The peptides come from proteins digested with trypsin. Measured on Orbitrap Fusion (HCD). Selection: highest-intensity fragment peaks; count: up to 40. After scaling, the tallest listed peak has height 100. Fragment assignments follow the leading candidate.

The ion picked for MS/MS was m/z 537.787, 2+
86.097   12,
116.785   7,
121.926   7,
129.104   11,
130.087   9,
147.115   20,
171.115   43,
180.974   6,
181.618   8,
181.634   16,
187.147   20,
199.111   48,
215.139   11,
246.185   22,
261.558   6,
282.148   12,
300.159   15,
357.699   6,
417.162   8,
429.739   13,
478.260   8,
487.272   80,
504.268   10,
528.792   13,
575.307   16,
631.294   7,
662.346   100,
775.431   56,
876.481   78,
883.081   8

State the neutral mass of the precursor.
1073.559 Da, obtained as 2 × (m/z − 1.00728).

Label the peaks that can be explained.
imm(L/I) 86.097; y1-H2O 129.104; y1-NH3 130.087; y1 147.115; a2 171.115; b2 199.111; y2 246.185; b3-H2O 282.148; b3 300.159; y8-H2O 2+ 429.739; y9-H2O 2+ 478.260; y9 2+ 487.272; precursor-H2O 2+ 528.792; y5 575.307; y6 662.346; y7 775.431; y8 876.481

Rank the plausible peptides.
TPTISAEEVK, probability 99%

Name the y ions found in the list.
y1, y2, y5, y6, y7, y8 and y9.

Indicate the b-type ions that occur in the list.
b2 and b3.